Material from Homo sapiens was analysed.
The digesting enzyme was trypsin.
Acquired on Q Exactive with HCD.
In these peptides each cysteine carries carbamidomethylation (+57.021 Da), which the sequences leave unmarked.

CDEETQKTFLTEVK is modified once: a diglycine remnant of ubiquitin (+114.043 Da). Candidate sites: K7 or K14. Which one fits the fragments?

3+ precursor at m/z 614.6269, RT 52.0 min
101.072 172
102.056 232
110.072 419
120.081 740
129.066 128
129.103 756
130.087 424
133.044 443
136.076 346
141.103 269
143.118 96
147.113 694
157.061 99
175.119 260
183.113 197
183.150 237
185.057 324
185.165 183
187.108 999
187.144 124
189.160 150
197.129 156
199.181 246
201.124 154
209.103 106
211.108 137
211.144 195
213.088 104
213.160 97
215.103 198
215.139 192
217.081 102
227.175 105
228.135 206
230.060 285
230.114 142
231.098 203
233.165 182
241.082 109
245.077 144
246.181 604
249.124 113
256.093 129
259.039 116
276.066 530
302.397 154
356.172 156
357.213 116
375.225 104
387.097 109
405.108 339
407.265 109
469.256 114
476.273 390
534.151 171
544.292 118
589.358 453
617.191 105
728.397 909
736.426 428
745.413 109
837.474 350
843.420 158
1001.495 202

Checked against y1+ at 147.113, y2+ at 246.181 and y5+ at 589.358: K7 fits, no fit for K14. Site: K7. Peptide: CDEETQK[+114.0429]TFLTEVK.

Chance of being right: 99%
Fragment assignments: 147.113 (y1+), 246.181 (y2+), 375.225 (y3+), 476.273 (y4+), 589.358 (y5+), 736.426 (y6+), 837.474 (y7+), 276.066 (b2+), 405.108 (b3+), 534.151 (b4+), 129.103 (y1-H2O+), 130.087 (y1-NH3+), 357.213 (y3-H2O+), 387.097 (b3-H2O+), 617.191 (b5-H2O+), 133.044 (a1+), 101.072 (imm. Q), 102.056 (imm. E), 120.081 (imm. F)